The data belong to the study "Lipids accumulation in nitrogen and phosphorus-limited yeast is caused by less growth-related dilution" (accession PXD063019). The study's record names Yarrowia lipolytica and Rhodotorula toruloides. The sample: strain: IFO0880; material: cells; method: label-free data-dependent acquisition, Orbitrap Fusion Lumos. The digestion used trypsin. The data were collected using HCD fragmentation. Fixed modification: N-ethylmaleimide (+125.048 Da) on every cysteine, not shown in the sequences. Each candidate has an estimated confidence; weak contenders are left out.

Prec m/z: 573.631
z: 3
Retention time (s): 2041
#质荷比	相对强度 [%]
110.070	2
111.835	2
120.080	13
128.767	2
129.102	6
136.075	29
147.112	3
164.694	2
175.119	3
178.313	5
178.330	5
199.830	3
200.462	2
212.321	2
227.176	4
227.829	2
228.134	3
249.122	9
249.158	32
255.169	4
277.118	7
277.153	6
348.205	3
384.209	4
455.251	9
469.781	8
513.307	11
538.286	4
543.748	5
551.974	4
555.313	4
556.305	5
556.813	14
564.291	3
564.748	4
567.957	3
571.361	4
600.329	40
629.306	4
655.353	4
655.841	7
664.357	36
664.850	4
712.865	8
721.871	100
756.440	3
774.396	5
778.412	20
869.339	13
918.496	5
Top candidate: YLDQSSSPALTQRPR - 99%
Chemical formula: C73H119N23O25
Monoisotopic mass: 1717.8747 Da
Cleavages seen: 7 of 14
Source protein: BY PROTMAP: gi|472583098|gb|EMS20752.1| trans-aconitate 3-methyltransferase [Rhodosporidium toruloides NP11] gi|647397319|emb|CDR40294.1| RHTO0S05e00870g1_1 [Rhodosporidium toruloides] (FGENESH: predicted gene_6.504, A0A0K3CKI3)
Protein's organism: Rhodotorula toruloides
Measured neutral mass: 1717.871 Da
Peptide ends: one end was not made by the enzyme
Order taken from the database: P8-P14
Fragment annotation: 136.08 = Imm-Y; 175.12 = y1; 249.16 = a2; 277.15 = b2; 469.78 = y8++; 556.81 = y10++; 567.96 = prec-NH3+++; 600.33 = y11++; 655.35 = y12-H2O++; 655.84 = y12-NH3++; 664.36 = y12++; 712.87 = y13-H2O++; 721.87 = y13++; 778.41 = y14++